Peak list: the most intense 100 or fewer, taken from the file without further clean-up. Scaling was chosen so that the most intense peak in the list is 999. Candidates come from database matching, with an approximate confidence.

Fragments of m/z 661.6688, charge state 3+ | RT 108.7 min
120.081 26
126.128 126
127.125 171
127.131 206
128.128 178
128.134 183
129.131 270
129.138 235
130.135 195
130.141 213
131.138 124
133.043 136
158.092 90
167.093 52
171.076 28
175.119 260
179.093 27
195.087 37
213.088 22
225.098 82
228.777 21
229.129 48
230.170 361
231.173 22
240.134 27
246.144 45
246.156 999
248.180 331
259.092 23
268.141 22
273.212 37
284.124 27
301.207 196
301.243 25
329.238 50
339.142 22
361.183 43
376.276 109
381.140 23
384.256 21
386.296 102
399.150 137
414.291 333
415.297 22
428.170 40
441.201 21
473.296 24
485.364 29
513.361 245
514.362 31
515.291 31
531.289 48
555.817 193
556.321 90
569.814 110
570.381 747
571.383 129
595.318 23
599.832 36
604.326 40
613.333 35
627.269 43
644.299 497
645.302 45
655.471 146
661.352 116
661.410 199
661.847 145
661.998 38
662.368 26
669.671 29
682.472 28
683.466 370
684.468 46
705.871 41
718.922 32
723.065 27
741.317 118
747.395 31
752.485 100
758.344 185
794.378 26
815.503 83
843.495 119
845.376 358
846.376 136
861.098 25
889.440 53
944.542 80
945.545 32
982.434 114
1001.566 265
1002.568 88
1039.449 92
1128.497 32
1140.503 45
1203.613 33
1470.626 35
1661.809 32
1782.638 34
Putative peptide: [+229.1629]-ALVGIC[+57.0215]TGHSNPGEDAR
Match confidence: 99%
Runners-up: nothing close
Mods: a TMT 6/10/11-plex tag on the N-terminus and carbamidomethylation on C6; Elemental formula: C79[13C]4H136N25[15N]O28S; Monoisotopic mass: 1981.9843 Da; Error: +0.2 ppm; Intensity explained: 80%; Observed mass: 1981.985 Da; Order not shown by the fragments: P12-G13
Marked peaks: reporter 126.128; reporter 127.125; reporter 127.131; reporter 128.128; reporter 128.134; reporter 129.131; reporter 129.138; reporter 130.135; reporter 130.141; reporter 131.138; Imm-C(cam) 133.043; y1-NH3 158.092; internal GH-CO 167.093; y1 175.119; internal GH 195.087; internal HS 225.098; y2-NH3 229.129; intact tag 230.170; intact tag M+1 231.173; y2 246.156; a1 273.212; internal PGE 284.124; b1 301.207; internal HSN 339.142; y3 361.183; a2 386.296; internal PGED 399.150; b2 414.291; b2 M+1 415.297; a3 485.364; b3 513.361; b3 M+1 514.362; b9^2+ 569.814; b4 570.381; b4 M+1 571.383; b10-H2O^2+ 604.326; b10^2+ 613.333; y6-NH3 627.269; y6 644.299; y6 M+1 645.302; a5 655.471; b5 683.466; b5 M+1 684.468; y7-NH3 741.317; b13^2+ 747.395; y7 758.344; a6 815.503; b6 843.495; y8 845.376; y8 M+1 846.376; b7 944.542; b7 M+1 945.545; y9 982.434; b8 1001.566; b8 M+1 1002.568; y10 1039.449; y11 1140.503; y14 1470.626

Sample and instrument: organism=Homo sapiens. Sample details: material: lung tissue; clinical group: never-smoker lung adenocarcinoma without EGFR or ALK alteration; extract: tryptic peptides, high-pH reversed-phase fraction, global proteome; fraction: 23. Cleavage enzyme: trypsin. The instrument was Q Exactive, and the fragmentation method was HCD.